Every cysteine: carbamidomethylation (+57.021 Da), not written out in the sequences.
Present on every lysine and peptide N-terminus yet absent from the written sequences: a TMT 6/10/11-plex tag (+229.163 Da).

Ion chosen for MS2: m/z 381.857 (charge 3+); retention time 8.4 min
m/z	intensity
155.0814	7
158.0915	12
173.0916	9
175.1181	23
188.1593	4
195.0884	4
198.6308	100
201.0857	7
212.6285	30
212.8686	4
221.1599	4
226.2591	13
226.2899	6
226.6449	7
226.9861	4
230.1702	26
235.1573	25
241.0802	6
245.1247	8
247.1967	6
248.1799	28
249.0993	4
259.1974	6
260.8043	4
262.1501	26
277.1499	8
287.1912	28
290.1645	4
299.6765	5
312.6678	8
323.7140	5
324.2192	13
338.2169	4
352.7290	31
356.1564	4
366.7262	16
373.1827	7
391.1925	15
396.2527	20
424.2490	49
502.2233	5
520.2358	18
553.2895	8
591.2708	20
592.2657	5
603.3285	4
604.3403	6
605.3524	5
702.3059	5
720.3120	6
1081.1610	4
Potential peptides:
#1 GHEAEESR [firm, 99%]
Calculated mass: 1142.5519 Da; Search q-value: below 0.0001; Order not fixed by the main ion series: none
Ions assigned: {"y1-NH3": 158.0915, "int(EA-CO)": 173.0916, "y1": 175.1181, "int(EA)": 201.0857, "b2²⁺": 212.6285, "tag ion": 230.1702, "y2-NH3": 245.1247, "a1": 259.1974, "y2": 262.1501, "b3²⁺": 277.1499, "b1": 287.1912, "b4²⁺": 312.6678, "y3-H2O": 373.1827, "y3": 391.1925, "a2": 396.2527, "b2": 424.2490, "y4-H2O": 502.2233, "y4": 520.2358, "b3": 553.2895, "y5": 591.2708, "y6-H2O": 702.3059, "y6": 720.3120}

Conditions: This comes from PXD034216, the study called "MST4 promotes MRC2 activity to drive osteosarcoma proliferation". Derived from Homo sapiens. Experimental condition: strain: SaOS-2; material: osteosarcoma cells; tmt mix: MST4 overexpression and empty vector control, three replicates each. Digestion protease: trypsin. Peptides were fragmented with HCD and the spectra were recorded on Orbitrap Fusion.